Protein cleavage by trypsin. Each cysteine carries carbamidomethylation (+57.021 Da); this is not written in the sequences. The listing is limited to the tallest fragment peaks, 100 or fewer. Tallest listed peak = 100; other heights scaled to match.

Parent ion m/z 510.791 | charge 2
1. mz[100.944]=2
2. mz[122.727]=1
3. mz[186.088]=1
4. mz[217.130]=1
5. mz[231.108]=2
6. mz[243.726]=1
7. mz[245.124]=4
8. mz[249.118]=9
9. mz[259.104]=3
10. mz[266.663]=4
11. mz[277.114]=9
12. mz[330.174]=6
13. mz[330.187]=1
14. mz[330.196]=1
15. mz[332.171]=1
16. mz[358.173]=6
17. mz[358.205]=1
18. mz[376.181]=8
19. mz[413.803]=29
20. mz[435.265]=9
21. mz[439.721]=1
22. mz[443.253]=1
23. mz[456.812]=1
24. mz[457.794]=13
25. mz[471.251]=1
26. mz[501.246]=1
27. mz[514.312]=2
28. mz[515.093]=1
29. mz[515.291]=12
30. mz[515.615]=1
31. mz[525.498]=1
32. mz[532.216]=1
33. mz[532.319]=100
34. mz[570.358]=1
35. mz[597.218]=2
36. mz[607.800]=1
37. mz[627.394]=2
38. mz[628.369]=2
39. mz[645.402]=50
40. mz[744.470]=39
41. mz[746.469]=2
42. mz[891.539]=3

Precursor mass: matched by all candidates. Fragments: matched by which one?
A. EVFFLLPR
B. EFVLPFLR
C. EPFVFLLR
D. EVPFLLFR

B

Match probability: 0.99
Assignments:
249.118 a2
259.104 b2-H2O
266.663 y4²⁺
277.114 b2
358.173 b3-H2O
376.181 b3
435.265 y3
471.251 b4-H2O
514.312 y4-H2O
515.291 y4-NH3
532.319 y4
628.369 y5-NH3
645.402 y5
744.470 y6
891.539 y7